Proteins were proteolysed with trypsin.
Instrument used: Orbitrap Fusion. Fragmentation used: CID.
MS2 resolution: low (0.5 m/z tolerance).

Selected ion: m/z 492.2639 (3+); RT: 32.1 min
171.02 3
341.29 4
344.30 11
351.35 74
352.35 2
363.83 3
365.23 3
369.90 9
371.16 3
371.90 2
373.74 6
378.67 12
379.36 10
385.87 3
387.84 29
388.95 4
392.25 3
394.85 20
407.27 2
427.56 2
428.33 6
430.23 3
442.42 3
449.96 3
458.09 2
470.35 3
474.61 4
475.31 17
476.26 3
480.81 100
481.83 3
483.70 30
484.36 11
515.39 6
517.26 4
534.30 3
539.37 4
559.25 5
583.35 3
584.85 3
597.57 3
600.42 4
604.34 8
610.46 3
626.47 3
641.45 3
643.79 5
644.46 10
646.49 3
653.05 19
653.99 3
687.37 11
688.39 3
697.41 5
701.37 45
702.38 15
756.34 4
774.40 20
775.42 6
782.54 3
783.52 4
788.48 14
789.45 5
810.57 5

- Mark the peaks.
  351.35 → y7^2
701.37 → y7
387.84 → b7^2
394.85 → y8^2
774.40 → b7
653.05 → y12^2
475.31 → y5
702.38 → y7 M+1
788.48 → y8
378.67 → b7-H2O^2
344.30 → b6^2
687.37 → b6
604.34 → y6
775.42 → b7 M+1
428.33 → b4
789.45 → y8 M+1
559.25 → b5
756.34 → b7-H2O
476.26 → y5 M+1
688.39 → b6 M+1

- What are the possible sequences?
  * GLKEMQSPESVAAK [almost certain]

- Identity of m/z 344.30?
  The ion observed at m/z 344.30 is b6^2. It represents the first 6 residues (GLKEMQ), charge 2+.

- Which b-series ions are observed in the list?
  b4, b5, b6 and b7.